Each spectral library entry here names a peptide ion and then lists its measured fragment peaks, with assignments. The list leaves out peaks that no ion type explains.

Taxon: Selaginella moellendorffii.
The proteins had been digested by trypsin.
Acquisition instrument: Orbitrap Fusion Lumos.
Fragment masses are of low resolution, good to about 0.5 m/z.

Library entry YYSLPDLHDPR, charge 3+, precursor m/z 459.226
<peaks>
272.3 661 y2,
299.2 423 a2,
319.2 78 y5²⁺,
327.2 366 b2,
425.5 136 y7²⁺,
516.5 93 y9-H2O²⁺,
524.3 163 y4,
525.4 999 y9²⁺,
527.3 62 b4,
553.1 714 b9²⁺,
607.2 130 y10²⁺,
752.5 205 y6,
753.5 77 y6 isotope
</peaks>
Est. probability: 99%

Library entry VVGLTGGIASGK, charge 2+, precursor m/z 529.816
<peaks>
199.3 107 b2,
256.3 63 b3,
369.4 124 b4,
452.5 67 b5-H2O,
470.4 101 b5,
480.6 69 y11²⁺,
509.4 63 b6-H2O,
521.1 871 p-H2O²⁺,
589.5 236 y7,
590.5 72 y7 isotope,
690.5 528 y8,
691.5 202 y8 isotope,
768.7 74 b9,
860.7 999 y10,
861.7 458 y10 isotope
</peaks>
Est. probability: 99%

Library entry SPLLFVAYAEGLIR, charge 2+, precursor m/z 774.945
<peaks>
587.5 378 y5,
657.5 408 b6,
658.6 547 y6,
728.6 746 b7,
821.7 701 y7,
892.8 734 y8,
991.8 999 y9,
1091.8 391 b10,
1138.8 787 y10
</peaks>
Est. probability: 99%